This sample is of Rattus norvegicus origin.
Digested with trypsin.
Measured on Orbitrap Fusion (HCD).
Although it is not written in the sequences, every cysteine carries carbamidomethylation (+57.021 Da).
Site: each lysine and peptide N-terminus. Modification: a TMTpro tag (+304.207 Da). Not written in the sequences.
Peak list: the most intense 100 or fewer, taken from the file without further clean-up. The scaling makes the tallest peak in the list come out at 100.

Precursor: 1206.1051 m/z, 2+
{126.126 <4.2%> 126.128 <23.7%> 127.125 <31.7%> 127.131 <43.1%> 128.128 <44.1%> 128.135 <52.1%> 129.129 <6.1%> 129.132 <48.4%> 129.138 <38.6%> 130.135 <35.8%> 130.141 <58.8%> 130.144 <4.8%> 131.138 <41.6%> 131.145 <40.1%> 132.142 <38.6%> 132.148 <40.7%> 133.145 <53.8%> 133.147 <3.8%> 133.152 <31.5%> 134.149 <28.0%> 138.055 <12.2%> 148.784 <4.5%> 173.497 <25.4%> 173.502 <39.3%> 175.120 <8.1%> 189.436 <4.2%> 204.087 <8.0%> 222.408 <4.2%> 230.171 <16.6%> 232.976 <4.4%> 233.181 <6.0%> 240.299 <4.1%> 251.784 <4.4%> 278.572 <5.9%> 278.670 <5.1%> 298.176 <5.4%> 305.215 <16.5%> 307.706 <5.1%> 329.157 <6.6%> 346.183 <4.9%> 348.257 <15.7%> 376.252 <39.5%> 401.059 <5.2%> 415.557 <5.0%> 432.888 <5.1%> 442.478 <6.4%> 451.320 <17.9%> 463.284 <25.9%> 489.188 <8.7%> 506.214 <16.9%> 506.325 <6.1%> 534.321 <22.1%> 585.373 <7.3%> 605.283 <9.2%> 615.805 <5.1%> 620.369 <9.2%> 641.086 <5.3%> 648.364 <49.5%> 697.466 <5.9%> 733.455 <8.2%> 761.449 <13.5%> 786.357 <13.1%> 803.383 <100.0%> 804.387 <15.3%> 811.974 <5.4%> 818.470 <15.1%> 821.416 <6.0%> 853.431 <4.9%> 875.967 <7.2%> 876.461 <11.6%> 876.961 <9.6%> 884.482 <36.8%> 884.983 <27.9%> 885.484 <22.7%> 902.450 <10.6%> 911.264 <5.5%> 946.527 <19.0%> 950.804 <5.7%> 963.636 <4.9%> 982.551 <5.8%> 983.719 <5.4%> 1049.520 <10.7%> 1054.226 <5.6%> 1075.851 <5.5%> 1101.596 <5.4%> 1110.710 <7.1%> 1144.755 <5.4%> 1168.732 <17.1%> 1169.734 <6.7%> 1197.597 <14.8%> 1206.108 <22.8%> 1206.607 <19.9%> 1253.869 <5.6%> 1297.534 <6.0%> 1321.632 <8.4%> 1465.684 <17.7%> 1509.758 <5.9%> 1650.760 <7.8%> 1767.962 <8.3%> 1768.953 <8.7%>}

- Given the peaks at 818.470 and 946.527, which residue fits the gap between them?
  The gap equals 128.057 and corresponds to glutamine (Q), which has a residue mass of 128.059.

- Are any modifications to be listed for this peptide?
  No, none.

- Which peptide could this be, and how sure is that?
  ASANLGQGSGSQFVPTVCNGR, probability 99%

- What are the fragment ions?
  803.383	y7
130.141	reporter
133.145	reporter
128.135	reporter
648.364	b4
129.132	reporter
128.128	reporter
127.131	reporter
131.138	reporter
132.148	reporter
131.145	reporter
376.252	b1
129.138	reporter
132.142	reporter
130.135	reporter
127.125	reporter
133.152	reporter
134.149	reporter
463.284	b2
126.128	reporter
1206.108	precursor²⁺
534.321	b3
1206.607	precursor²⁺ iso1
946.527	b7
1465.684	y14
506.214	y4
305.215	tag ion
348.257	a1
804.387	y7 iso1
818.470	b6
1197.597	precursor-NH3²⁺
761.449	b5
786.357	y7-NH3
1049.520	y9
902.450	y8
620.369	a4
605.283	y5
489.188	y4-NH3
1321.632	y12
733.455	a5
175.120	y1
1650.760	y16
329.157	y3-NH3
506.325	a3
129.129	reporter
1509.758	b13
298.176	int VPT
346.183	y3
130.144	reporter
126.126	reporter
133.147	reporter

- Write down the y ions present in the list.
  y1, y3, y4, y5, y7, y8, y9, y12, y14 and y16.

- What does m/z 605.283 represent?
  Peak at m/z 605.283, assigned y5: the last 5 residues (VCNGR), charge 1+.